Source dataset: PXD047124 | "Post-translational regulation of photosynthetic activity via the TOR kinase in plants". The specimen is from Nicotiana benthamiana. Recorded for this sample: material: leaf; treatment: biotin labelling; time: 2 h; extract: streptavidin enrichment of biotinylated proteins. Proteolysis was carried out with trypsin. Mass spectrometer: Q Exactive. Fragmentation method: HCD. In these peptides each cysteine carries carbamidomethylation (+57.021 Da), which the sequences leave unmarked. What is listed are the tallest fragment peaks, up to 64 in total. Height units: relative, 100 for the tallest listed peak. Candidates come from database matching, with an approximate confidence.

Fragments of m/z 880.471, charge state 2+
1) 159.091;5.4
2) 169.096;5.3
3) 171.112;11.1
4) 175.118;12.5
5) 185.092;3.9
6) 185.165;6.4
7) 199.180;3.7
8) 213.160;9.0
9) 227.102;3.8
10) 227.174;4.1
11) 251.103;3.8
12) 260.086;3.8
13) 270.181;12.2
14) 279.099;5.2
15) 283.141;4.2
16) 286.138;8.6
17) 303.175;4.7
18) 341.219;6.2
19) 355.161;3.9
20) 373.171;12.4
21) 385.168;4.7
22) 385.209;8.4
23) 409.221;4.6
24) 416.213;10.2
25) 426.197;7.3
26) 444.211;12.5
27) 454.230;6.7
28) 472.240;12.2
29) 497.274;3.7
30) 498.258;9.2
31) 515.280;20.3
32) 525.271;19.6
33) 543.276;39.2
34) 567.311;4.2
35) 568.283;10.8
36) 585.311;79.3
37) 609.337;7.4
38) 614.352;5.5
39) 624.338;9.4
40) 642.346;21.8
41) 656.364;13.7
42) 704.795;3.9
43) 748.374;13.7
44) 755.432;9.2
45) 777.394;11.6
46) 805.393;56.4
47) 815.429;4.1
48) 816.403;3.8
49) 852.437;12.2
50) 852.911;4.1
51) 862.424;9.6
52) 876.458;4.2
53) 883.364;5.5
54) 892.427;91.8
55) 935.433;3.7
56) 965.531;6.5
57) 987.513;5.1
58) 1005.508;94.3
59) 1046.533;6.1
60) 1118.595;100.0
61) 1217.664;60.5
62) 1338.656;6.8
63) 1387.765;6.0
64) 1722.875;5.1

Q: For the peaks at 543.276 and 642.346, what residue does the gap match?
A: The separation is 99.070, consistent with valine (V) at residue mass 99.068.

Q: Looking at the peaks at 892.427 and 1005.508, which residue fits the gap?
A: Delta = 113.081; match: leucine or isoleucine (L/I) (residue mass 113.084).

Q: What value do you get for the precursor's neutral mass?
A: A neutral mass of 1758.927 Da follows from (m/z − 1.00728) × 2.

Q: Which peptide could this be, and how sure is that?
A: VASDGLVILSGYPGQQR - 0.99

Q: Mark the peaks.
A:
175.118,y1 +R
303.175,y2 +Q
585.311,y5 +PGQ
748.374,y6 +Y
805.393,y7 +G
892.427,y8 +S
1005.508,y9 +L
1118.595,y10 +I
1217.664,y11 +V
609.337,y11 2+
1387.765,y13 +GL
171.112,b2 +VA
373.171,b4 +SD
543.276,b6 +GL
642.346,b7 +V
755.432,b8 +I
568.283,y5-NH3
355.161,b4-H2O
525.271,b6-H2O
624.338,b7-H2O
515.280,a6
614.352,a7
185.165,internal LV-CO
199.180,internal IL-CO
213.160,internal LV
227.174,internal IL
260.086,internal SDG
270.181,internal GLV
283.141,internal PGQ
286.138,internal DGL
385.209,internal DGLV